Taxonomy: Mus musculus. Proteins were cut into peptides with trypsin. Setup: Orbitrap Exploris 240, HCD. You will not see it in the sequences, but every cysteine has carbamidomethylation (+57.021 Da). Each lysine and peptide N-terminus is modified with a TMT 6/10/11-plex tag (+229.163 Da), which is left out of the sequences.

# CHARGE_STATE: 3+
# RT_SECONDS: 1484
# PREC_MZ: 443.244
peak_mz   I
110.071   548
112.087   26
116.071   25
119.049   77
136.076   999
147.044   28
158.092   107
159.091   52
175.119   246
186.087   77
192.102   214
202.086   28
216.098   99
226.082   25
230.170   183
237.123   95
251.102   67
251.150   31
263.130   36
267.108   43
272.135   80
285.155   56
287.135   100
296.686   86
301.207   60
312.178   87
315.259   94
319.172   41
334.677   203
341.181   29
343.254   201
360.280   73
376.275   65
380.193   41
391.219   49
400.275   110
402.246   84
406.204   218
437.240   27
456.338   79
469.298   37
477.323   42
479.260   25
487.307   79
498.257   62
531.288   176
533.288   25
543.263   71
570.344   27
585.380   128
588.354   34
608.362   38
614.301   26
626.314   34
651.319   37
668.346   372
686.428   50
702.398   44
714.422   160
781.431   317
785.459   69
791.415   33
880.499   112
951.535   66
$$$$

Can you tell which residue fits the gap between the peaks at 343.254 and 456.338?
The peaks are 113.084 apart, matching leucine or isoleucine (L/I) with residue mass 113.084.

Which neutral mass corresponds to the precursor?
1326.710 Da, found by subtracting 1.00728 from the m/z and multiplying the difference by 3.

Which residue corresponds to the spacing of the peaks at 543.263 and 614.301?
The peaks are 71.038 apart, matching alanine (A) with residue mass 71.037.

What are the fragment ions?
immonium H 110.071
y1 175.119
y4 406.204
b1 343.254
tag ion 230.170
b4 714.422
b3 585.380
y1-17 158.092
a1 315.259
y5^2 272.135
b2 456.338
y5 543.263
b5 785.459
a4 686.428
y3 319.172
y5-18^2 263.130
p-18^3 437.240
y6 614.301
immonium R-17 112.087

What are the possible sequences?
IIEEAHSSGR (99%)

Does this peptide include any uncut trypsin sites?
None.

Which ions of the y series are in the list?
y1, y3, y4, y5 and y6.